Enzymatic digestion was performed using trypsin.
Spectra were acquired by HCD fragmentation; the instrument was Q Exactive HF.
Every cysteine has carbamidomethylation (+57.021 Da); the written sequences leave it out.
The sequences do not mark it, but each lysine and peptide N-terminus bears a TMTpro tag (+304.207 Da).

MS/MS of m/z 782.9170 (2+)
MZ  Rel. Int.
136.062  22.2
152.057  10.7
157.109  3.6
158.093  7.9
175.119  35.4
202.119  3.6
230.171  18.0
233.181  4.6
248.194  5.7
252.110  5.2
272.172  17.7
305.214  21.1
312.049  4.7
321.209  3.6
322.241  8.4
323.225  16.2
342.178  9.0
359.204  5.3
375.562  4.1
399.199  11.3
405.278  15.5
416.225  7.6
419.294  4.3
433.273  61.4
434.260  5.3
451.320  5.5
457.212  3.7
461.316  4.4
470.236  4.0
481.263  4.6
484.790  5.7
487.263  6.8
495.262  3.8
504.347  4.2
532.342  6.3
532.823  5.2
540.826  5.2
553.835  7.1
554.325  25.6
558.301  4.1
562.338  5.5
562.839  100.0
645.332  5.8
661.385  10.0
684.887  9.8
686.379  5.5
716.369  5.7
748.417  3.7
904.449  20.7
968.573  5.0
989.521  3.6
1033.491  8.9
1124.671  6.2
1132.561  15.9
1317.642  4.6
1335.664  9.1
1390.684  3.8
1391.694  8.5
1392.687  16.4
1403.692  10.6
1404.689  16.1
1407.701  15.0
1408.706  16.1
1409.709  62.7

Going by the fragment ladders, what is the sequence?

Precursor record: m/z 782.9170 | charge 2+ | neutral mass 1563.819 Da.

y ladder, starting at 19.018 for water plus a proton, read from the C-terminus:
y1 175.119: +156.101 = R
y3 359.204: +184.085 = tentatively P + S, order unknown
y4 416.225: +57.021 = G
y5 487.263: +71.038 = A
y6 558.301: +71.038 = A
y7 645.332: +87.031 = S
y8 716.369: +71.037 = A
y10 904.449: +188.080 = tentatively G + M, or S + T, order unknown
y11 1033.491: +129.042 = E
y12 1132.561: +99.070 = V
How far from the last y ion to MH+? 432.27 = Q with the terminal +304.21

Reading the b ions from the N-terminus, with a proton (1.007) as the start:
b1 433.273: +432.266 = Q with the terminal +304.21
b2 532.342: +99.069 = V
b3 661.385: +129.043 = E
b4 748.417: +87.032 = S

Between the cleavages of b 748.417 and y 716.369, by the precursor mass: 101.05 = T

That gives QVESTASAAG[gap 184.085]R; these steps do not settle the rest.

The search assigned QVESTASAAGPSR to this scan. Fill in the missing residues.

PS weighs 184.085, for the gap of 184.085.
Calculated mass 1563.818 Da; observed 1563.819 Da.

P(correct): 99%
Matched peaks: y1-H2O = 157.109 | y1-NH3 = 158.093 | y1 = 175.119 | intact tag = 305.214 | y3-NH3 = 342.178 | y3 = 359.204 | y4-NH3 = 399.199 | a1 = 405.278 | y4 = 416.225 | b1 = 433.273 | y5-NH3 = 470.236 | y5 = 487.263 | a2 = 504.347 | b2 = 532.342 | y6 = 558.301 | y7 = 645.332 | b3 = 661.385 | y8 = 716.369 | b4 = 748.417 | y10 = 904.449 | b7-H2O = 989.521 | y11 = 1033.491 | y12 = 1132.561